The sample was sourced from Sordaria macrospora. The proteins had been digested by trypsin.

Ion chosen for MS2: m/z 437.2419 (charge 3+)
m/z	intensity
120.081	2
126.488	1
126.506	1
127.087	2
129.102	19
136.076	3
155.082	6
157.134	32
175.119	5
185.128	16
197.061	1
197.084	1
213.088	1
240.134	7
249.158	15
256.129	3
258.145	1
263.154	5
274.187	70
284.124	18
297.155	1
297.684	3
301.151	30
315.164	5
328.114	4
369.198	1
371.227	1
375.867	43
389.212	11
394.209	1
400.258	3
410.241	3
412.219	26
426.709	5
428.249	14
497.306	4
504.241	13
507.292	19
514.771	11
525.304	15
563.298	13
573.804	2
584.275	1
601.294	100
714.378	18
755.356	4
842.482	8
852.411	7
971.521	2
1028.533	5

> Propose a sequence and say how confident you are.
LAPGEKIPDDVR
Posterior probability: 0.99

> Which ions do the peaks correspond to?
{"y5": 601.294, "y2": 274.187, "y10(3+)": 375.867, "a2": 157.134, "y5(2+)": 301.151, "int. PGEK": 412.219, "y6": 714.378, "int. PGE": 284.124, "b2": 185.128, "int. PGEKI": 525.304, "int. GEKI": 428.249, "y4": 504.241, "y10(2+)": 563.298, "y3": 389.212, "y9(2+)": 514.771, "int. EK-H2O": 240.134, "int. PG": 155.082, "int. GEK": 315.164, "y1": 175.119, "y9": 1028.533, "int. PDD": 328.114, "y8": 971.521, "int. PG-CO": 127.087, "int. PD": 213.088, "int. GEK-H2O": 297.155, "int. EKI": 371.227, "int. EK": 258.145}